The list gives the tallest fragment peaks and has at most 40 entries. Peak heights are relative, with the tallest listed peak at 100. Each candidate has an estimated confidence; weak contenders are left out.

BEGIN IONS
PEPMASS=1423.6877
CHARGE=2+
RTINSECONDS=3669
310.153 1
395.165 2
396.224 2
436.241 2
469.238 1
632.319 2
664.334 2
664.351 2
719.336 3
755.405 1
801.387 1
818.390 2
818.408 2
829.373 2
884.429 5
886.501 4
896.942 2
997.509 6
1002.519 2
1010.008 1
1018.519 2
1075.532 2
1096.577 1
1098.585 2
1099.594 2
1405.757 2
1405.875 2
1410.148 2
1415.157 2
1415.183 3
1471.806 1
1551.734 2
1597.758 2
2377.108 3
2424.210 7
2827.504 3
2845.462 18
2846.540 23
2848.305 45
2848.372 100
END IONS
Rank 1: GNSYPLSVTVGNPDYDAVIGYIDFNR
Confidence: 0.90
Modified residues: none | Molecular formula: C128H188N32O42 | Calculated mass: 2845.3559 Da | Mass error: +1.7 ppm | Precursor neutral mass: 2845.361 Da
Fragment annotation: 664.334 y5+, 719.336 b7+, 801.387 b8-NH3+, 818.408 b8+, 884.429 y7+, 997.509 y8+, 1018.519 b10+, 1075.532 b11+, 1096.577 y9+, 1415.183 precursor-NH3++

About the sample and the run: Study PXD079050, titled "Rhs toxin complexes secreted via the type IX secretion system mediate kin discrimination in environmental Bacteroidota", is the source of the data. This sample is of Chryseobacterium nematophagum origin. Conditions of this sample: material: culture supernatant (secreted proteins); genotype: wild type; time: overnight culture; extract: TCA precipitation. Enzymatic digestion was performed using trypsin. The instrument in this experiment was timsTOF HT.